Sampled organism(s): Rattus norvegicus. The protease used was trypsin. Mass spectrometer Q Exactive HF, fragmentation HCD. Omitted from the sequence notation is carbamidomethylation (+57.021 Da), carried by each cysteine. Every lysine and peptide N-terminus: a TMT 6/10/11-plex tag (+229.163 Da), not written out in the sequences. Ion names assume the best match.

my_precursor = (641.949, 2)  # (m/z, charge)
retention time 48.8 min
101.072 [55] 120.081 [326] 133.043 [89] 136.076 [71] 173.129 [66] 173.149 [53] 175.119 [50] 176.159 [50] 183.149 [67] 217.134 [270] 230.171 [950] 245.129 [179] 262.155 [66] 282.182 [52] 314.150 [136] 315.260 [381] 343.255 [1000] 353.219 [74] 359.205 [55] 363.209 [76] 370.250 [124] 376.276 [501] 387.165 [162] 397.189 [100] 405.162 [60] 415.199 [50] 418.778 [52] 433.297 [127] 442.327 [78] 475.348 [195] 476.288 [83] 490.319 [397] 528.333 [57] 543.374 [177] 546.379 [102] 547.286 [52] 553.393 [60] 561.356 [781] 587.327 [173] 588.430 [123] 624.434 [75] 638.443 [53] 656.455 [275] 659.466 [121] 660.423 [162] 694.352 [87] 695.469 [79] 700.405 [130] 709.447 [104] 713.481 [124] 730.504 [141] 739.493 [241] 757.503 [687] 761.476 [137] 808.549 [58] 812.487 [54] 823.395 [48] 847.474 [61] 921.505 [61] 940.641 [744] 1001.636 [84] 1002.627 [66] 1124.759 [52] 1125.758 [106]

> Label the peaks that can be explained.
230.171 (whole tag); 282.182 (int. PLA); 315.260 (a1); 343.255 (b1); 353.219 (int. PLAA); 376.276 (y1); 475.348 (y2); 553.393 (b3); 588.430 (y3); 624.434 (b4); 659.466 (y4); 695.469 (b5); 713.481 (y5-NH3); 730.504 (y5); 808.549 (b6); 940.641 (y7)

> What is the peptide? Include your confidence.
LPLAAIVK (prob. 0.99)
Likely co-fragmented peptide: IVTLTPFCTVANK, 3+, precursor 641.38. Ions: 442.327 (b2); 490.319 (y2); 543.374 (b3); 561.356 (y3); 656.455 (b4); 660.423 (y4); 757.503 (b5); 761.476 (y5); 921.505 (y6)